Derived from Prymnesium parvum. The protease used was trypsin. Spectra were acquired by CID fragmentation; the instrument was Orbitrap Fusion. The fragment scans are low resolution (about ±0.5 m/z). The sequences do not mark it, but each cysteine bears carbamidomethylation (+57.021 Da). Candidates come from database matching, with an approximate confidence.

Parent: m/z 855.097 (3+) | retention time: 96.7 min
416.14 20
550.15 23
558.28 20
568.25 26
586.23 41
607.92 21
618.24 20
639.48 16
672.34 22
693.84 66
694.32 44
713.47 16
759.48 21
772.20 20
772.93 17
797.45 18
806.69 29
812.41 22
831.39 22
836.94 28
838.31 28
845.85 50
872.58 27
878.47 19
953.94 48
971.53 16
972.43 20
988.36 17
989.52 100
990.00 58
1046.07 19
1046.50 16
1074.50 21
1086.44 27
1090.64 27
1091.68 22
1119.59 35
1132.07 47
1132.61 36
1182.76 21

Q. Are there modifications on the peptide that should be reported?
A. Nope.

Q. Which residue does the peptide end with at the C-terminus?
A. That is arginine (R).

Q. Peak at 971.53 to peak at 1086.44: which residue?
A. Measured gap 114.91 versus residue mass 115.03: a match to aspartate (D).

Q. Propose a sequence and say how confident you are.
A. AGATDGIAYSLVTEKDPDSAVDLVR
Conf.: 99%

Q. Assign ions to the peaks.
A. b5+ 416.14, a7+ 558.28, b7-H2O+ 568.25, b7+ 586.23, y11++ 607.92, y6+ or y12++ 672.34, y7+ 759.48, y14++ 772.20, b17++ 845.85, y16++ 872.58, y17++ 953.94, y9+ 971.53, y18++ 989.52, y19++ 1046.07, y20++ 1074.50, y10+ 1086.44, b12+ 1119.59, y21++ 1132.07, y22++ 1182.76

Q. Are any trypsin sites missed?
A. Cleavage was missed after K15, for a total of 1.

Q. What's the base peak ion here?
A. mz=989.52; ion=y18++; description=the last 18 residues (AYSLVTEKDPDSAVDLVR), charge 2+

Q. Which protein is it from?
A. RNA helicase (AB1Y20_014620, A0AB34IEP3), residues 598 to 622.

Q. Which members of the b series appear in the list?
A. b5, b7, b12 and b17.